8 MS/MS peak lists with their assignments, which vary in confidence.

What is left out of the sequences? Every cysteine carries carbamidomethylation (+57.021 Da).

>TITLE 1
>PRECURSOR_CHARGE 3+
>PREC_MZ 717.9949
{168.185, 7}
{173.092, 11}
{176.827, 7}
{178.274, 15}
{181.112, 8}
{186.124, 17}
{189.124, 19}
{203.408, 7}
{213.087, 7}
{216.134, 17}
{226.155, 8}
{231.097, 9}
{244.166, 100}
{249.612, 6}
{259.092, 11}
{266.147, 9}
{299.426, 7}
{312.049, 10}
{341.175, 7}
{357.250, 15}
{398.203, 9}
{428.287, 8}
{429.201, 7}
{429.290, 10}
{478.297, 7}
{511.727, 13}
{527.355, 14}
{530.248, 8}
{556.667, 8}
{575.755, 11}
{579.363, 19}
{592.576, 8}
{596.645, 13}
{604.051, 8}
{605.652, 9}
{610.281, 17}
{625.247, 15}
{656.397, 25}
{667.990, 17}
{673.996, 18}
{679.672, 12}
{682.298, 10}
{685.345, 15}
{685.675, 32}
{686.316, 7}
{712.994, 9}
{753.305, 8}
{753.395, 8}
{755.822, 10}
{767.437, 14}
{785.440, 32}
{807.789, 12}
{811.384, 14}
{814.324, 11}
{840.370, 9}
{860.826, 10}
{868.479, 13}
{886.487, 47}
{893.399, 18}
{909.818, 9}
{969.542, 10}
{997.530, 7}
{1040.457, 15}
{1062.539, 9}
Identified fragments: 244.166 is y2 | 886.487 is y8 | 785.440 is y7 | 656.397 is y6 | 610.281 is b6-98 | 357.250 is y3 | 1040.457 is b10-98 | 527.355 is y5 | 868.479 is y8-18 | 259.092 is int(EE) | 173.092 is a2 | 231.097 is int(TE) | 398.203 is b4-98 | 428.287 is y4 | 226.155 is y2-18 | 213.087 is int(PD) | 429.201 is int(EEVA)
Proposed peptide: EAS[+79.9663]KPDVSDEQTEEVALPK, probability 60%; alternatively EASKPDVS[+79.9663]DEQTEEVALPK, probability 40%

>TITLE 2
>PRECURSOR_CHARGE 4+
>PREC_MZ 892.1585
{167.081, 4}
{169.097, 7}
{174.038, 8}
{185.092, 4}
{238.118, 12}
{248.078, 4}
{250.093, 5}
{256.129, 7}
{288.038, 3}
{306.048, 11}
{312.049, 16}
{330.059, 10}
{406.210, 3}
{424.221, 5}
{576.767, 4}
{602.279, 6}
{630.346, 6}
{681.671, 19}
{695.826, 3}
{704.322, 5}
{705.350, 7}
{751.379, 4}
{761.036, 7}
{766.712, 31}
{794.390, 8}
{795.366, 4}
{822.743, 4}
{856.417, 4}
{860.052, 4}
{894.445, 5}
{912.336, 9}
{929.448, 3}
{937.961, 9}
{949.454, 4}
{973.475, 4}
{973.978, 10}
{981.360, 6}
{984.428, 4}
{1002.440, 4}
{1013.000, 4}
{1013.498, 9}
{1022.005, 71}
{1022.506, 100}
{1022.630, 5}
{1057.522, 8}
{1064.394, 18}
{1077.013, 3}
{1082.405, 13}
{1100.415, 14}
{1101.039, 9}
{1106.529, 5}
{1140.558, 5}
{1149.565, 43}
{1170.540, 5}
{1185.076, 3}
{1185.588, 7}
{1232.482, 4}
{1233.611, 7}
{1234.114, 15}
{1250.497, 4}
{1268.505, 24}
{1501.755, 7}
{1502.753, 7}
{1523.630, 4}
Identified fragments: none
Proposed peptide: not identified

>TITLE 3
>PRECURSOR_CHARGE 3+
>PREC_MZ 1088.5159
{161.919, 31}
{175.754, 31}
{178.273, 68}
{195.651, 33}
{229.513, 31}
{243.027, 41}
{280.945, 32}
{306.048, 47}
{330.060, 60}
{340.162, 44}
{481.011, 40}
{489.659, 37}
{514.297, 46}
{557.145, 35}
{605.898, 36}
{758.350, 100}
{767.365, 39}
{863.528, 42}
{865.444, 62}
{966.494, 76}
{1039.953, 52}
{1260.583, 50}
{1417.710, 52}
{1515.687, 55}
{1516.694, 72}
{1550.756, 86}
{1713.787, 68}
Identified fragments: none
Proposed peptide: no peptide assigned

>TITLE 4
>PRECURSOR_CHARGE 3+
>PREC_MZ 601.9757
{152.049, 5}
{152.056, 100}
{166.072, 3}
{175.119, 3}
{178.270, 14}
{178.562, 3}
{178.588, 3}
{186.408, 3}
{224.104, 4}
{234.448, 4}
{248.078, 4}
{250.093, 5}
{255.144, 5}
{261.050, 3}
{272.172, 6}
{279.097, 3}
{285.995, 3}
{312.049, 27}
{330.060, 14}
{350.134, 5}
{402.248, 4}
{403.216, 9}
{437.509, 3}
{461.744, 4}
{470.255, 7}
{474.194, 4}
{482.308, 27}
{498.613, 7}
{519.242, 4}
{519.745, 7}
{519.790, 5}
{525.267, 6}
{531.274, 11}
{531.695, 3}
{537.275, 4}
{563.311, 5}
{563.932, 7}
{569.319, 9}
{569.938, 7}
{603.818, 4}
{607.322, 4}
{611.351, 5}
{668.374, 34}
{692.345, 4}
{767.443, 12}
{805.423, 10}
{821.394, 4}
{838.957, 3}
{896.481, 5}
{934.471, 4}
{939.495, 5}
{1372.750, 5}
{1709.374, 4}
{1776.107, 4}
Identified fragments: 668.374 is y6 | 482.308 is y4 | 767.443 is y7 | 569.319 is parent-98^3+ | 470.255 is b8-98^2+ | 272.172 is y2 | 611.351 is y5 | 519.790 is b9-98^2+ | 939.495 is b8-98 | 255.144 is y2-17 | 896.481 is y8 | 519.242 is b8^2+ | 175.119 is y1
Proposed peptide: IKRNS[+79.9663]TQEVGEPIPR, probability 70%; alternatively IKRNST[+79.9663]QEVGEPIPR, probability 25%

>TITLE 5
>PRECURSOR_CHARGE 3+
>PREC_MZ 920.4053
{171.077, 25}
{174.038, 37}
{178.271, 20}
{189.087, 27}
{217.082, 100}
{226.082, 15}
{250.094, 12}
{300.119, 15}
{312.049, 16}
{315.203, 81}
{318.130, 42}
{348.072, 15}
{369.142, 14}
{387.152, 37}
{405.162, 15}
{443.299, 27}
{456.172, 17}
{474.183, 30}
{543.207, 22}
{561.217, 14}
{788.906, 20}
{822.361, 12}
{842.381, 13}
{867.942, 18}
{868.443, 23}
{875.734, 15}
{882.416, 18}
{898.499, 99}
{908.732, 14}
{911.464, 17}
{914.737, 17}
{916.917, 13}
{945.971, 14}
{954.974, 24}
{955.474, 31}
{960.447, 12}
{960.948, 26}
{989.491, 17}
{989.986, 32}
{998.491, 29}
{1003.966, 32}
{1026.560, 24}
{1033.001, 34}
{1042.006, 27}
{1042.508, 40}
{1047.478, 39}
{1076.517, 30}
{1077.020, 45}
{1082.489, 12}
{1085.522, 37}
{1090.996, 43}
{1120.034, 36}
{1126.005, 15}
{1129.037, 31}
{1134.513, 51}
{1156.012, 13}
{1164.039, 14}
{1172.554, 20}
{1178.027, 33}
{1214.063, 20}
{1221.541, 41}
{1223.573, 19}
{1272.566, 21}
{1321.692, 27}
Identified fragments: 217.082 is b2 | 898.499 is y8 | 315.203 is y3 | 1134.513 is y22^2+ | 1090.996 is y21^2+ | 318.130 is b3 | 1221.541 is y24^2+ | 1042.508 is y21-98^2+ M+1 | 1047.478 is y20^2+ | 1085.522 is y22-98^2+ | 387.152 is b4-18 | 1178.027 is y23^2+ | 1003.966 is y19^2+ | 955.474 is y19-98^2+ M+1 | 1129.037 is y23-98^2+ | 474.183 is b5-18 | 998.491 is y20-98^2+ | 1321.692 is y12 | 1042.006 is y21-98^2+ | 189.087 is a2 | 443.299 is y4 | 960.948 is y18^2+ M+1 | 954.974 is y19-98^2+ | 1026.560 is y9 | 868.443 is y17-98^2+ M+1 | 788.906 is y15-98^2+ | 1172.554 is y24-98^2+ | 867.942 is y17-98^2+ | 911.464 is y18-98^2+ | 914.737 is parent-17^3+ | 300.119 is b3-18 | 1126.005 is y22-17^2+ | 405.162 is b4 | 561.217 is b6-18 | 960.447 is y18^2+ | 1082.489 is y21-17^2+
Proposed peptide: TDTSSSSSSSSASS[+79.9663]VSAHQPTQEKPAK, probability 45%; alternatively TDTSSSSSSSSAS[+79.9663]SVSAHQPTQEKPAK, probability 30%; alternatively TDTSSSSSSSSASSVS[+79.9663]AHQPTQEKPAK, probability 15%; alternatively TDTSSSSSSSS[+79.9663]ASSVSAHQPTQEKPAK, probability 5%

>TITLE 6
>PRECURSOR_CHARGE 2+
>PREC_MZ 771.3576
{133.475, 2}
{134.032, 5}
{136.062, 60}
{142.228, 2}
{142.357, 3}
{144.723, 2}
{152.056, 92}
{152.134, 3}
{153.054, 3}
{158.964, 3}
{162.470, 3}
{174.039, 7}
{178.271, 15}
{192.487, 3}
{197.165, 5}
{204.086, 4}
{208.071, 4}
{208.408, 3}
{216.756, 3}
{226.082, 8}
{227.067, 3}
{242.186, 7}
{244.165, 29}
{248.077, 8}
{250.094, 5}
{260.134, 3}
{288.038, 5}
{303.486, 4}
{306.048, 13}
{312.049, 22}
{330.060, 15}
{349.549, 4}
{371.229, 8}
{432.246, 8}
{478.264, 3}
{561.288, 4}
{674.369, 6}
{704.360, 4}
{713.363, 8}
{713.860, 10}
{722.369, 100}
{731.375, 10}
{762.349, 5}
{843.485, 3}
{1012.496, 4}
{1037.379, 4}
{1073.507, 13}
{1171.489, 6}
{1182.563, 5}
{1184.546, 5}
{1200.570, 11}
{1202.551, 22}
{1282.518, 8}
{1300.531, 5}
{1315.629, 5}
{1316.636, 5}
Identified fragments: 722.369 is parent-98^2+ | 244.165 is y2 | 1202.551 is y12-98 | 1073.507 is y11-98 | 1200.570 is b12-98 | 1282.518 is y12-18 | 432.246 is y4 | 371.229 is b3 | 242.186 is b2 | 1171.489 is y11 | 674.369 is y6 | 1316.636 is y13-98 M+1 | 1300.531 is y12 | 1315.629 is y13-98 | 762.349 is parent-18^2+ | 561.288 is y5 | 1012.496 is b10-98
Proposed peptide: KIEGGS[+79.9663]TDIESTPK, probability 65%; alternatively KIEGGST[+79.9663]DIESTPK, probability 35%

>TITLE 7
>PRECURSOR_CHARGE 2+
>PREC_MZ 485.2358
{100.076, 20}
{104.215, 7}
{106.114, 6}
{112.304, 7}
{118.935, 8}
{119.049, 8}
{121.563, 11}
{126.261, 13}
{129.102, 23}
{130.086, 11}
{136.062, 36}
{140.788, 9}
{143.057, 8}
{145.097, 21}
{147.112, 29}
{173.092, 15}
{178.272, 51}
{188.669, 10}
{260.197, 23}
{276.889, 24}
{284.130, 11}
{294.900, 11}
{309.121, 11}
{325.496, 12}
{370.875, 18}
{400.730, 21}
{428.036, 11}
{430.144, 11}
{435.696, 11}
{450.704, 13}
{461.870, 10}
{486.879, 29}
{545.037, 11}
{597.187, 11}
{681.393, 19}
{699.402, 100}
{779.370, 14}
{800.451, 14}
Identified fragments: 699.402 is y6-98 | 147.112 is y1 | 129.102 is y1-18 | 260.197 is y2 | 145.097 is a2 | 400.730 is y7-98^2+ | 173.092 is b2 | 800.451 is y7-98 | 779.370 is y6-18 | 597.187 is b5 | 284.130 is b3-18 | 130.086 is y1-17
Proposed peptide: ATES[+79.9663]QIIK, probability 98%
Elemental formula: C38H69N10O17P

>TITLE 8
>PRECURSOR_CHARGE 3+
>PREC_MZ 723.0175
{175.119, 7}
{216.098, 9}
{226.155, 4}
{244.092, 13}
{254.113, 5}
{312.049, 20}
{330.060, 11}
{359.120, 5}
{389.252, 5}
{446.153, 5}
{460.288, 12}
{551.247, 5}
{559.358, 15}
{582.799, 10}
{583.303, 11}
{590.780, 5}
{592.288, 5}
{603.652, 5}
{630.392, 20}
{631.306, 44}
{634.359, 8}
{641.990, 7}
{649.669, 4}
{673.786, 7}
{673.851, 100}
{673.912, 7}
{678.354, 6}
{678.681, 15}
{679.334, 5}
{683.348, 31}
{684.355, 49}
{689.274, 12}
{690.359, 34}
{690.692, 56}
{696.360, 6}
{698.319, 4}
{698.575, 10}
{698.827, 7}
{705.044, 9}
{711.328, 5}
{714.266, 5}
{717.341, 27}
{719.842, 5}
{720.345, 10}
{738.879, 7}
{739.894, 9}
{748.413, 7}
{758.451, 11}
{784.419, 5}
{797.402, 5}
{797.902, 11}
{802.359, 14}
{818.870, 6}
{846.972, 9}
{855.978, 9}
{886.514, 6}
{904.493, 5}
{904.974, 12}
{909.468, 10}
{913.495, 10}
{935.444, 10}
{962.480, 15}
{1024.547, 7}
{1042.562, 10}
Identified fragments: 690.692 is parent-98^3+ M+1 | 690.359 is parent-98^3+ | 683.348 is y12^2+ | 717.341 is parent-17^3+ | 630.392 is y6 | 559.358 is y5 | 962.480 is y17^2+ | 802.359 is b7 | 244.092 is b2 | 460.288 is y4 | 904.974 is y16^2+ | 689.274 is b6 | 758.451 is y7 | 913.495 is y17-98^2+ | 1042.562 is y10-98 | 720.345 is b13-98^2+ | 855.978 is y16-98^2+ | 739.894 is y13^2+ | 216.098 is a2 | 634.359 is y12-98^2+ | 748.413 is y14-98^2+ | 175.119 is y1 | 641.990 is y17^3+ | 886.514 is y8 | 359.120 is b3 | 389.252 is y3 | 797.402 is y14^2+ | 592.288 is b11-98^2+ | 603.652 is y16^3+ | 446.153 is b4
Proposed peptide: NEDSKDLPKS[+79.9663]SQQAVAITR, probability 50%; alternatively NEDSKDLPKSS[+79.9663]QQAVAITR, probability 45%

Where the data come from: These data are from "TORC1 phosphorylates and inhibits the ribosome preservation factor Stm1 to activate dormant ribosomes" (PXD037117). The study's record names Saccharomyces cerevisiae and Homo sapiens. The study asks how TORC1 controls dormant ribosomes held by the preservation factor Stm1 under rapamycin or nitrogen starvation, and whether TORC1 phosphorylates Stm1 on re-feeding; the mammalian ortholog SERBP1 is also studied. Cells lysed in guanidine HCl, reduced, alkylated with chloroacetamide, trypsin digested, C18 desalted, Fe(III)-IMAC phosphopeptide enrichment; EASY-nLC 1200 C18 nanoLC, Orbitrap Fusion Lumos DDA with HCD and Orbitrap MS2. Source instrument: Orbitrap Fusion Lumos.